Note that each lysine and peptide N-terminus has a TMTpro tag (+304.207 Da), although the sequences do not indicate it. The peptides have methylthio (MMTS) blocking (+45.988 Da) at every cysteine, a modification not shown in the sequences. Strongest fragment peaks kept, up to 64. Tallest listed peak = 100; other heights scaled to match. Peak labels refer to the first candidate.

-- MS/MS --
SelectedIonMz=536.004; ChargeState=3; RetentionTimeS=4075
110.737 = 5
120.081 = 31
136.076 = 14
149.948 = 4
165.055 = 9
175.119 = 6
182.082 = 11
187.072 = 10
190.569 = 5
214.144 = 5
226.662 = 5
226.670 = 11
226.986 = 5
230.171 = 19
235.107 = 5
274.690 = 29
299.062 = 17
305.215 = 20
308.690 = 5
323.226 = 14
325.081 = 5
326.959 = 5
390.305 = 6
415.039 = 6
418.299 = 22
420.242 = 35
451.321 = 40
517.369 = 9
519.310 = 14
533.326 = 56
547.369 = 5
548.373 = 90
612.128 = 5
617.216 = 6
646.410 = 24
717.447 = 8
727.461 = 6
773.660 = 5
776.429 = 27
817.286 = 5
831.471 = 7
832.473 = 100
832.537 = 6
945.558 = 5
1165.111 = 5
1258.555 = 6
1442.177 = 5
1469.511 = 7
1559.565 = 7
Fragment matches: {"187.072": "internal-AD", "274.690": "y2^2", "305.215": "whole tag", "420.242": "b1", "451.321": "y1", "533.326": "b2", "548.373": "y2", "646.410": "b3", "717.447": "b4", "832.473": "b5", "945.558": "b6"}
Candidates:
- DILADLIPK | almost certain
Elemental formula: C62[13C]14H130N12[15N]4O20; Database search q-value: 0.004; Organism: Homo sapiens; Neutral mass: 1604.990 Da; Stretches of unproven order: none

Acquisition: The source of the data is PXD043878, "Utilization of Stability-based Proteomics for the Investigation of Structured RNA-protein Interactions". Source organism: Homo sapiens. Experimental condition: strain: LNCaP; material: nuclear lysate. The sample was digested using trypsin. The instrument was Orbitrap Exploris 480, and the fragmentation method was HCD.